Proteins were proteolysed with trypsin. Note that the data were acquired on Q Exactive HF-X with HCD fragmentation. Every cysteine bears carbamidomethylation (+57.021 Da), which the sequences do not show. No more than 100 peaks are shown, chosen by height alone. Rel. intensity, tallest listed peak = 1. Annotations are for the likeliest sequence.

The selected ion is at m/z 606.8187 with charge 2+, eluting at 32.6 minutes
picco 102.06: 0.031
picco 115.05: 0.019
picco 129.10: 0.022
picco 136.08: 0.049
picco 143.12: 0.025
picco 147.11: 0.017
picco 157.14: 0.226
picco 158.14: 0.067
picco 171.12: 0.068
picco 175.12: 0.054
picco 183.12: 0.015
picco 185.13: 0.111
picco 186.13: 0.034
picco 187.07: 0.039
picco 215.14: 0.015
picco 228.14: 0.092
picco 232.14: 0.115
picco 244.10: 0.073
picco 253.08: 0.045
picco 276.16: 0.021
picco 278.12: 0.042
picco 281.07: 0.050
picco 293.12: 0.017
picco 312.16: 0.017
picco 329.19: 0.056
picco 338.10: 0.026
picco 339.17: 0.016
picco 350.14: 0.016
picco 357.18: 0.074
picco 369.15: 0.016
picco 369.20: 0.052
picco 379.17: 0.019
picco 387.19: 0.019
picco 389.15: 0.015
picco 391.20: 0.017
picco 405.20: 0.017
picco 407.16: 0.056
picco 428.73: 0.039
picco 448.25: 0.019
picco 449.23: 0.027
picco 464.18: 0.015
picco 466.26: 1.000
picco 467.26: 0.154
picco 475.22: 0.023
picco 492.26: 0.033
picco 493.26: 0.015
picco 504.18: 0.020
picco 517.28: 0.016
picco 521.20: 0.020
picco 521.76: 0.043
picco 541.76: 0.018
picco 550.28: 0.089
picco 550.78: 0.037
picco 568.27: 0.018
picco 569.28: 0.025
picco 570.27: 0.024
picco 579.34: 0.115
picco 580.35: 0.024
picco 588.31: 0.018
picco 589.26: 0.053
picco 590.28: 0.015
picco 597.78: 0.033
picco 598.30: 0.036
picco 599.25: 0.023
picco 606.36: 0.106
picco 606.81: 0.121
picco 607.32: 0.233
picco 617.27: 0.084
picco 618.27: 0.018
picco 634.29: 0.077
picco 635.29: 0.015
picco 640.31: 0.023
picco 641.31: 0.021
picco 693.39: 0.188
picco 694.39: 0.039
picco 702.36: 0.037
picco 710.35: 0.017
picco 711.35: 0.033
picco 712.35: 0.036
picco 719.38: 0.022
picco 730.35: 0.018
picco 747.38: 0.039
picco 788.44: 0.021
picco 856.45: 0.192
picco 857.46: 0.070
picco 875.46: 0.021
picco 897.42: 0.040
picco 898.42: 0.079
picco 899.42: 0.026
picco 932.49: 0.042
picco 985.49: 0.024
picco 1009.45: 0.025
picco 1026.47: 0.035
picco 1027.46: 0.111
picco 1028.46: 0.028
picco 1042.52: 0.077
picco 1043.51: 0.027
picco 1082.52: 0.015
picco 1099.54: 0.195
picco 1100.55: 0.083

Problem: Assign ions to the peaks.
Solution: 175.12 [y1 +R], 232.14 [y2 +G], 369.20 [y3 +H], 466.26 [y4 +P], 579.34 [y5 +I], 693.39 [y6 +N], 856.45 [y7 +Y], 428.73 [y7(2+)], 985.49 [y8 +E], 1042.52 [y9 +G], 521.76 [y9(2+)], 1099.54 [y10 +G], 550.28 [y10(2+)], 171.12 [b2 +IG], 228.14 [b3 +G], 357.18 [b4 +E], 634.29 [b6 +YN], 747.38 [b7 +I], 448.25 [y4-H2O], 449.23 [y4-NH3], 1082.52 [y10-NH3], 541.76 [y10-NH3(2+)], 339.17 [b4-H2O], 617.27 [b6-NH3], 730.35 [b7-NH3], 143.12 [a2], 329.19 [a4], 719.38 [a7], 598.30 [precursor-NH3(2+)], 115.05 [internal GG], 187.07 [internal GE], 244.10 [internal GGE], 278.12 [internal YN], 293.12 [internal EY], 350.14 [internal GEY], 389.15 [internal EYN-H2O], 391.20 [internal YNI], 407.16 [internal EYN], 464.18 [internal GEYN], 102.06 [immonium E], 136.08 [immonium Y], 467.26 [y4 iso1], 550.78 [y10(2+) iso1], 580.35 [y5 iso1], 618.27 [b6-NH3 iso1], 635.29 [b6 iso1], 694.39 [y6 iso1], 857.46 [y7 iso1], 1043.51 [y9 iso1], 1100.55 [y10 iso1]

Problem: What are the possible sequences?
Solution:
1. IGGEYNIPHGR (high, 99%)

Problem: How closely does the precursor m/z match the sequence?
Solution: Referenced to the computed m/z of 606.8096, the error is +14.9 ppm.

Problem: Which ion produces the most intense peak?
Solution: That peak, m/z 466.26, is y4: the last 4 residues (PHGR), charge 1+.